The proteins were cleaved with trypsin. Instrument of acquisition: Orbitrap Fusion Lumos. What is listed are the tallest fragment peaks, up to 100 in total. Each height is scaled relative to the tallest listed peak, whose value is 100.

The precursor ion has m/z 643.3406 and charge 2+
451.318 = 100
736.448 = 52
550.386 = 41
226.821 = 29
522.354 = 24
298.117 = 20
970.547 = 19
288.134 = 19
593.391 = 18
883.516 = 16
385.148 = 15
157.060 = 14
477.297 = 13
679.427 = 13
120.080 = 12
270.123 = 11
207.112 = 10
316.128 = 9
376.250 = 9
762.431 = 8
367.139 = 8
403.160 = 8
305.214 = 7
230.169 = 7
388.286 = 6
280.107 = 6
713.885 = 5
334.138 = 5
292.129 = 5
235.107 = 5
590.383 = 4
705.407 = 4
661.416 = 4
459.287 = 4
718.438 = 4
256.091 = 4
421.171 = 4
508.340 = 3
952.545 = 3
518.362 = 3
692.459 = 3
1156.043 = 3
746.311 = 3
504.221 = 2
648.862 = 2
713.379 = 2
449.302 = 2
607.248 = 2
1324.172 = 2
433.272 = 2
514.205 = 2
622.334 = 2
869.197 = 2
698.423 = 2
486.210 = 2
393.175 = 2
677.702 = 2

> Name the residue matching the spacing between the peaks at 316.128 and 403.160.
A difference of 87.032 is observed; it matches serine (S), residue mass 87.032.

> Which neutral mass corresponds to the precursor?
Mass (neutral) 1284.667 Da, computed as (m/z − 1.00728) × 2.

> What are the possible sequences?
{"EWSFGEVK[TMTpro]": "very strong, 99%"}

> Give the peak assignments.
451.32 y1, 550.39 y2, 679.43 y3, 736.45 y4, 883.52 y5, 970.55 y6, 316.13 b2, 403.16 b3, 607.25 b5, 661.42 y3-H2O, 718.44 y4-H2O, 952.55 y6-H2O, 298.12 b2-H2O, 385.15 b3-H2O, 288.13 a2, 207.11 int SF-CO, 235.11 int SF, 292.13 int SFG, 334.14 int FGE, 421.17 int SFGE, 120.08 immonium F, 305.21 whole tag

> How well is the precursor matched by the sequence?
Calculated m/z 643.3410 implies an error of -0.7 ppm.

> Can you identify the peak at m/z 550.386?
The ion observed at m/z 550.386 is y2. It represents the last 2 residues (VK), charge 1+.

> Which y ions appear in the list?
y1, y2, y3, y4, y5 and y6.

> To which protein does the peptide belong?
DNA-directed RNA polymerase subunit beta' (rpoC, Q6MJ10), residues 32 to 39.